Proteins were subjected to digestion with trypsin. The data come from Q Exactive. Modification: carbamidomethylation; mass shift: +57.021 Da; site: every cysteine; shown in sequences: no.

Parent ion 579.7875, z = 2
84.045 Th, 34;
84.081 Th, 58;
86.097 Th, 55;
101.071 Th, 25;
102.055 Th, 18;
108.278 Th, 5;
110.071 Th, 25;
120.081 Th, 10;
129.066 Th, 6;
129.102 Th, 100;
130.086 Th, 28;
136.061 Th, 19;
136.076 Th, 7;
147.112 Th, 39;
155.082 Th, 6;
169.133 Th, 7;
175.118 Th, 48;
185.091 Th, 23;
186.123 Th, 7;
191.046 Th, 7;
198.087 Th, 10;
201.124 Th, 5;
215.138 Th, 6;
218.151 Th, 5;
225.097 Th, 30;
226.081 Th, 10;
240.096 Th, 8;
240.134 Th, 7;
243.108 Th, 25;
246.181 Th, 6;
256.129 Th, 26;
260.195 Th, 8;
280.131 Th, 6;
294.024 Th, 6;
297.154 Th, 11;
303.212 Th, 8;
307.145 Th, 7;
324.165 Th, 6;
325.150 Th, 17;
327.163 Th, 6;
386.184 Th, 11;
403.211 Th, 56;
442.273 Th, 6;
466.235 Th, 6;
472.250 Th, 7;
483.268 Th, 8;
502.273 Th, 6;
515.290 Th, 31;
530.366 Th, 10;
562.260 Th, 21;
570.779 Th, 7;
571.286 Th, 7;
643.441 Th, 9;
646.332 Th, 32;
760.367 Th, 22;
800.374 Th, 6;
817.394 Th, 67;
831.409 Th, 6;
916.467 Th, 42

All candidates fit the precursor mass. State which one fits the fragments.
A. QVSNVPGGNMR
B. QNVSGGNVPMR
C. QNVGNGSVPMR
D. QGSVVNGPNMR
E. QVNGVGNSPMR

Pick C, QNVGNGSVPMR. Matching the b and y ions to the spectrum gives 1 for A, 6 for B, 8 for C, 1 for D and 4 for E.

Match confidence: high
Assignments:
- y1, 175.118
- y3, 403.211
- y4, 502.273
- y6, 646.332
- y7, 760.367
- y8, 817.394
- y9, 916.467
- b2, 243.108
- y3-17, 386.184
- y8-17, 800.374
- b2-18, 225.097
- b2-17, 226.081
- b3-18, 324.165
- b3-17, 325.150
- a1, 101.071
- parent-18^2, 570.779
- immonium Q-17, 84.045